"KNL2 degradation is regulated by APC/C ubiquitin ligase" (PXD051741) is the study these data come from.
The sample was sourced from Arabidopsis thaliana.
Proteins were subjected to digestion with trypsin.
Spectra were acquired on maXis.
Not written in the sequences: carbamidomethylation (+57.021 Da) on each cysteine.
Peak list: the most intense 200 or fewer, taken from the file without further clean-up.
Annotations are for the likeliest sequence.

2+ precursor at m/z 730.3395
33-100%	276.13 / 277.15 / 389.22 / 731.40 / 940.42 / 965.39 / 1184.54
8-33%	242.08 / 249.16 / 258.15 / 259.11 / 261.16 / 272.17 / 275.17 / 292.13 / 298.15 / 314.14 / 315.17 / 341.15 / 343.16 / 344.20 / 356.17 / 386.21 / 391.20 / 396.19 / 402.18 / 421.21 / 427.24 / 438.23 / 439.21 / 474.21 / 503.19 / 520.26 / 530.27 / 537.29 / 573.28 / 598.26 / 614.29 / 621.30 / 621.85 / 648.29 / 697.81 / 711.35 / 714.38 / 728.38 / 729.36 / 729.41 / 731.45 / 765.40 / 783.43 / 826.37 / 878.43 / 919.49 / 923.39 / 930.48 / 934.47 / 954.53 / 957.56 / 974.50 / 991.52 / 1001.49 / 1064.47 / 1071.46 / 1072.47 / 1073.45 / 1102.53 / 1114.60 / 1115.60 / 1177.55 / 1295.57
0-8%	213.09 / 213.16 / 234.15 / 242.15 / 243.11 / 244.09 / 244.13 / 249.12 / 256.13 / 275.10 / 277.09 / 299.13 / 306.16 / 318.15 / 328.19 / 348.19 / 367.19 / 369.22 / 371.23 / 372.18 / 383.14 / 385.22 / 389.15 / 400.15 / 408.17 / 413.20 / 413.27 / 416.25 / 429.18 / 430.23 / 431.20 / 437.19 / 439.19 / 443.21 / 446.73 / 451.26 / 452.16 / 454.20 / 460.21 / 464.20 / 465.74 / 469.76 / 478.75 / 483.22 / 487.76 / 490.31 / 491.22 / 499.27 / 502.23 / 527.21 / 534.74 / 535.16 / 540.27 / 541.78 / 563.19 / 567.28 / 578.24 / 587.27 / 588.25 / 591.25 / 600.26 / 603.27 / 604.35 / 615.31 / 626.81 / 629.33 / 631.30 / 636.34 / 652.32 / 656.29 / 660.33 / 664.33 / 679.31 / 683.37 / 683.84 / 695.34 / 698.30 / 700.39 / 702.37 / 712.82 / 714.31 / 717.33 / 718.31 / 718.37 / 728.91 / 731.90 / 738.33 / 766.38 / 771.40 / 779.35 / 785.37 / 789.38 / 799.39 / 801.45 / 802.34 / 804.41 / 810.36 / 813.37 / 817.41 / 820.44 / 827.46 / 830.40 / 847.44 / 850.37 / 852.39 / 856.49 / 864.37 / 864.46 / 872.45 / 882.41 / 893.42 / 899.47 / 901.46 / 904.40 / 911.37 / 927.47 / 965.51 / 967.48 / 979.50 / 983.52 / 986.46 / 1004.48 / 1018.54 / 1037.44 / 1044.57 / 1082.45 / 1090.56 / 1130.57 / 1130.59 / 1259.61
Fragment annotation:
275.17  y(2)
438.23  y(3)
598.26  y(4)
711.35  y(5)
826.37  y(6)
940.42  y(7)
1071.46  y(8)
1184.54  y(9)
276.13  b(2)
389.22  b(3)
520.26  b(4)
258.15  y(2)-NH3
421.21  y(3)-NH3
923.39  y(7)-NH3
648.29  y(10)-NH3^2+
259.11  b(2)-NH3
343.16  int NDL
437.19  int LCY
452.16  int CYQ
503.19  int NDLC
1072.47  y(8) M+1
Proposed sequence: FQLMNDLCYQK (prob. 0.50); else FQLMNDICYQK (prob. 0.50)
Leucine and isoleucine cannot be told apart here.
Precursor neutral mass: 1458.664 Da